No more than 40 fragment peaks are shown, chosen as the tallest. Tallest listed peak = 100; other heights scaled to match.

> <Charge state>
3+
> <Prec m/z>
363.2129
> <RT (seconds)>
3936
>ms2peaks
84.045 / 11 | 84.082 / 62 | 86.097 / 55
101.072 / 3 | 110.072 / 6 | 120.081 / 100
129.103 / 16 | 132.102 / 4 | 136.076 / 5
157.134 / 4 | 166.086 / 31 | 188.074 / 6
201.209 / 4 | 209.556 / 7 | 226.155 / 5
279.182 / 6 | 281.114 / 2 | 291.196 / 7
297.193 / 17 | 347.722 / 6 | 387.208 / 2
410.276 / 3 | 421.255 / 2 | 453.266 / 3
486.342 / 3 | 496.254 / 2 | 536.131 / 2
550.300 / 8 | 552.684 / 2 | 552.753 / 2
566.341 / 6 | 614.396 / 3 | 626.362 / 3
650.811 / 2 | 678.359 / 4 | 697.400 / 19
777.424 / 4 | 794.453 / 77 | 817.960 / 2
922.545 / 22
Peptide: KPALQRLDF
ID confidence: near certain
Other possibilities: none
Mods: none; Molecular formula: C50H82N14O13; Monoisotopic mass: 1086.6186 Da; Intensity explained: 65%; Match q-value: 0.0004; From protein: Reticulophagy regulator 3 (RETREG3, Q86VR2); Position in protein: 220-228; Taxon: Homo sapiens; Neutral mass: 1086.617 Da; Residues the ladder does not order: K1-P2
Interpreted peaks:
120.081: immonium F
84.082: immonium K-NH3
86.097: immonium L/I
166.086: y1
922.545: b8
297.193: b3
84.045: immonium Q-NH3
550.300: y4
279.182: b3-H2O
566.341: internal PALQR
347.722: b6^2
226.155: b2
678.359: y5
101.072: immonium Q
453.266: b8-NH3^2
410.276: b4
281.114: y2

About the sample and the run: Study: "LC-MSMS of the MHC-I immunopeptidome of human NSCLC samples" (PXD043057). Organism: Homo sapiens. Sample conditions: material: lung tumor tissue; clinical group: non-small cell lung carcinoma; extract: MHC class I immunoprecipitation (W6/32), eluted peptides. The samples were not digested with a protease. Source instrument: orbitrap.